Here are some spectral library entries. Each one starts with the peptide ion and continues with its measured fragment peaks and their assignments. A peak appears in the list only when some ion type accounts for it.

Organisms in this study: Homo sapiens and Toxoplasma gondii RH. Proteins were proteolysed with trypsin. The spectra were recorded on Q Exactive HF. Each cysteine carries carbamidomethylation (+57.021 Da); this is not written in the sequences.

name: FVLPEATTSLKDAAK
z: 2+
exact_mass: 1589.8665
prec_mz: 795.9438
Mz: [1231.657, 1213.647, 1134.604, 1005.564, 833.476, 732.426, 672.873, 616.331, 567.805, 532.307, 247.145, 227.103, 219.150]
height: [999, 76, 176, 301, 104, 39, 65, 368, 31, 45, 101, 41, 70]
assignment: ["y12", "y12-H2O", "y11", "y10", "y8", "y7", "y13++", "y12++", "y11++", "y5", "b2", "internal PE", "a2"]
Assignment confidence: near certain, 99%

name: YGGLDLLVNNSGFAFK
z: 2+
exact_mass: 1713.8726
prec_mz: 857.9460
Mz: [1324.683, 1209.658, 1096.576, 983.497, 884.426, 867.400, 770.383, 656.344, 619.306, 569.310, 506.226, 488.213, 365.220, 343.162, 278.114, 136.076]
height: [328, 270, 868, 999, 706, 136, 147, 148, 81, 144, 122, 67, 59, 66, 127, 56]
assignment: ["y12", "y11", "y10", "y9", "y8", "y8-NH3", "y7", "y6", "b6", "y5", "b5", "b5-H2O", "y3", "internal GGLD", "b3", "Imm-Y"]
Assignment confidence: near certain, 99%

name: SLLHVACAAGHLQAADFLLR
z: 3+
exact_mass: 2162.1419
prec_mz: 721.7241
Mz: [1240.681, 1046.601, 980.494, 933.512, 925.485, 916.484, 873.438, 856.948, 807.414, 805.458, 771.900, 559.284, 548.357, 451.271]
height: [488, 994, 434, 999, 422, 312, 232, 435, 734, 668, 180, 125, 308, 137]
assignment: ["y11", "y9", "b10", "y8", "y17++", "y8-NH3", "b17-NH3++", "y16++", "y15++", "y7", "y14++", "b11++", "y4", "b4"]
Assignment confidence: near certain, 99%

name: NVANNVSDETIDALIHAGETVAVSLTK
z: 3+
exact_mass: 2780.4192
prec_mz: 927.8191
Mz: [1325.742, 1212.660, 1085.567, 1075.593, 1004.562, 929.519, 920.018, 618.380, 612.312, 606.827, 595.282, 513.247, 448.277, 399.202, 285.156, 248.161, 214.118, 201.125, 186.124, 186.089, 147.113, 129.103]
height: [332, 999, 564, 413, 379, 99, 172, 70, 58, 56, 50, 33, 88, 32, 29, 12, 51, 10, 95, 10, 13, 18]
assignment: ["y13", "y12", "y21++", "y11", "y10", "y9-H2O", "y18++", "y6", "b6", "y12++", "b6-NH3", "b5", "y4", "b4", "b3", "y2", "b2", "internal TV", "a2", "internal AN", "y1", "y1-H2O"]
Assignment confidence: near certain, 99%